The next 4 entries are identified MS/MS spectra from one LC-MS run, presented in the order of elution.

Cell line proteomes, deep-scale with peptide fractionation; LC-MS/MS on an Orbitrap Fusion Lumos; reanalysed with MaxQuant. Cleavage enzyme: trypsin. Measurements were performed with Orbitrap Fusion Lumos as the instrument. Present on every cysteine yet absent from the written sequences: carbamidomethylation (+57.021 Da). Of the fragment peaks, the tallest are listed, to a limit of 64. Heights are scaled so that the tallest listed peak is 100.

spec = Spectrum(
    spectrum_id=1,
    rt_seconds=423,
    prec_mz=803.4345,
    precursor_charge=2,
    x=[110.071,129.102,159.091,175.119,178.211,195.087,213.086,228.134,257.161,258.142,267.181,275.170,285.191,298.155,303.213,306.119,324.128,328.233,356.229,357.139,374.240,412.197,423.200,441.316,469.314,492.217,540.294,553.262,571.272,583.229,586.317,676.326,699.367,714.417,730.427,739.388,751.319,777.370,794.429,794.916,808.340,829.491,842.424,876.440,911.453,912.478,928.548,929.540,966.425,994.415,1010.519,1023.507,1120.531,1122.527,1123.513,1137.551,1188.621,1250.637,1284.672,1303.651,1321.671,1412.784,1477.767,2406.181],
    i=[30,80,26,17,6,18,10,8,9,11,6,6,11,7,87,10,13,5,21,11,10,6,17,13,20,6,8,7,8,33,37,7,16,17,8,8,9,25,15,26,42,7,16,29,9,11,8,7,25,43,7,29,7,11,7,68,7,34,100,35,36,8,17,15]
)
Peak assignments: {"175.119": "y1 +R", "303.213": "y2 +K", "676.326": "y5 +EED", "777.370": "y6 +T", "876.440": "y7 +V", "1023.507": "y8 +F", "1137.551": "y9 +N", "1250.637": "y10 +I", "1321.671": "y11 +A", "1477.767": "y13 +GV", "739.388": "y13^2", "285.191": "b3 +KGV", "356.229": "b4 +A", "469.314": "b5 +I", "730.427": "b7 +NF", "829.491": "b8 +V", "1188.621": "b11 +TEE", "1303.651": "b12 +D", "1120.531": "y9-NH3", "267.181": "b3-H2O", "328.233": "a4", "441.316": "a5", "794.429": "precursor-H2O^2", "794.916": "precursor-NH3^2", "228.134": "int(IN)"}
ID: KGVAINFVTEEDKR, probability 99%
Chemical formula: C70H116N20O23 | Theoretical neutral mass: 1604.8522 Da | Mass error: +1.4 ppm | Explained intensity: 43%

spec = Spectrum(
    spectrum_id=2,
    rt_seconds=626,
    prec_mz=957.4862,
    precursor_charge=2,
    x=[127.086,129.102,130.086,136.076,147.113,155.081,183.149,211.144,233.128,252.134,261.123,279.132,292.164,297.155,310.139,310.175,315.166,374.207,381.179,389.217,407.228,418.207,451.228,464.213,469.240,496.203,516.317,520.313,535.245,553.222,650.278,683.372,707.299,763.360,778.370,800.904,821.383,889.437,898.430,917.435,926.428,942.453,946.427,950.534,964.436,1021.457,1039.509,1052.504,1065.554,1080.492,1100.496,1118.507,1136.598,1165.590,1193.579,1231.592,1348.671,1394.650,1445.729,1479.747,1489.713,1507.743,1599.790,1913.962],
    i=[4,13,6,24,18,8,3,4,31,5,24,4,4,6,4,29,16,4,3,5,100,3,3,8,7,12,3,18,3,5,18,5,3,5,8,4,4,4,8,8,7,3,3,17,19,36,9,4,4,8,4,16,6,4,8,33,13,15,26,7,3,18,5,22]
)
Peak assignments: {"147.113": "y1 +K", "310.175": "y2 +Y", "407.228": "y3 +P", "520.313": "y4 +L", "683.372": "y5 +Y", "950.534": "y8 +GPL", "1065.554": "y9 +D", "1136.598": "y10 +A", "1348.671": "y12 +PD", "1445.729": "y13 +P", "1599.790": "y15 +PG", "315.166": "b3 +KGE", "469.240": "b5 +PG", "778.370": "b8 +PPD", "964.436": "b10 +AD", "1021.457": "b11 +G", "1118.507": "b12 +P", "1231.592": "b13 +L", "1394.650": "b14 +Y", "1507.743": "b15 +L", "129.102": "y1-H2O", "130.086": "y1-NH3", "292.164": "y2-H2O", "389.217": "y3-H2O", "297.155": "b3-H2O", "451.228": "b5-H2O", "946.427": "b10-H2O", "1100.496": "b12-H2O", "1479.747": "a15", "1913.962": "precursor", "127.086": "int(PG-CO)", "155.081": "int(PG)", "183.149": "int(PL-CO)", "211.144": "int(PL)", "233.128": "int(PY-CO)", "252.134": "int(PGP)", "261.123": "int(PY)", "310.139": "int(PPD)", "374.207": "int(PLY)", "381.179": "int(EPGP)", "464.213": "int(PGPPD)", "496.203": "int(PPDAD)", "553.222": "int(PPDADG)", "136.076": "Y immonium"}
ID: KGEPGPPDADGPLYLPYK, probability 99%
Chemical formula: C89H132N20O27 | Theoretical neutral mass: 1912.9571 Da | Mass error: +0.4 ppm | Explained intensity: 84%

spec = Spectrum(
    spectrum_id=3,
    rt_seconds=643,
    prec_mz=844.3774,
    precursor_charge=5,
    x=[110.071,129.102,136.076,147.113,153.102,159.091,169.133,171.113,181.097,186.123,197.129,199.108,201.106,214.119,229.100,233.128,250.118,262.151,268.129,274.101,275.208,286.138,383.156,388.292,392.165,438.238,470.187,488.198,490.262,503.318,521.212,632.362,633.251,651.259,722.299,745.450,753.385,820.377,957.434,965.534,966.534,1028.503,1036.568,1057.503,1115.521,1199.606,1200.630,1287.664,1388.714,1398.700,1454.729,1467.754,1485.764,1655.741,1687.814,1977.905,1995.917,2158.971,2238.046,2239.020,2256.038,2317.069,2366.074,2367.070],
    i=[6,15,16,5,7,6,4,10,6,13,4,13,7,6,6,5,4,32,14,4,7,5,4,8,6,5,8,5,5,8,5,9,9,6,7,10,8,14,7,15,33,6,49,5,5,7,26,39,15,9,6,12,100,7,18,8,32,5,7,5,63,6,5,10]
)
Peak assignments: {"262.151": "y2 +SR", "490.262": "y4 +LD", "820.377": "y7 +SQD", "957.434": "y8 +H", "1655.741": "y14", "1995.917": "y17 +PSR", "2158.971": "y18 +Y", "2256.038": "y19 +P", "197.129": "b2 +VP", "1977.905": "y17-H2O", "2238.046": "y19-H2O", "2239.020": "y19-NH3", "2366.074": "y20-H2O", "2367.070": "y20-NH3", "169.133": "a2", "392.165": "int(PMY)", "110.071": "H immonium", "136.076": "Y immonium", "159.091": "W immonium"}
ID: VPMYEEQWSYYDDKQPYPSRPPFDNQHSQDLDSR, probability 90%
Chemical formula: C187H261N49O62S | Theoretical neutral mass: 4216.8497 Da | Mass error: +0.2 ppm | Explained intensity: 30%

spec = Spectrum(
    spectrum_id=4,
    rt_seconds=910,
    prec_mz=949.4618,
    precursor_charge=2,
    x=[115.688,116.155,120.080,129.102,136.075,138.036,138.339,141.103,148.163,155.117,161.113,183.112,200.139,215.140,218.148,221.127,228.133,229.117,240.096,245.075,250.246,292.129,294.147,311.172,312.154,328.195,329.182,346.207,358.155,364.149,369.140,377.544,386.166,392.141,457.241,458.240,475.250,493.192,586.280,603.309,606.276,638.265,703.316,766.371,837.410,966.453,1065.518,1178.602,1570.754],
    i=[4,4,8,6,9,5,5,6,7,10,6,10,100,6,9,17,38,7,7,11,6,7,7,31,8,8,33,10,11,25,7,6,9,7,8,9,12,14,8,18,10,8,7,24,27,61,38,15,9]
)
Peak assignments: {"218.148": "y2 +AK", "346.207": "y3 +Q", "475.250": "y4 +E", "603.309": "y5 +Q", "766.371": "y6 +Y", "837.410": "y7 +A", "966.453": "y8 +E", "1065.518": "y9 +V", "1178.602": "y10 +L", "228.133": "b2 +NI", "329.182": "b3 +T", "129.102": "y1-H2O", "328.195": "y3-H2O", "457.241": "y4-H2O", "586.280": "y5-NH3", "703.316": "y12-NH3^2", "311.172": "b3-H2O", "312.154": "b3-NH3", "458.240": "b4-H2O", "200.139": "a2", "215.140": "int(IT)", "229.117": "int(VE)", "245.075": "int(DE)", "292.129": "int(YQ)", "364.149": "int(TFD)", "386.166": "int(QEQ)", "392.141": "int(FDE)", "493.192": "int(TFDE)", "120.080": "F immonium", "136.075": "Y immonium"}
ID: NITFDELVEAYQEQAK, probability 99%
Chemical formula: C84H128N20O30 | Theoretical neutral mass: 1896.9105 Da | Mass error: -0.8 ppm | Explained intensity: 80%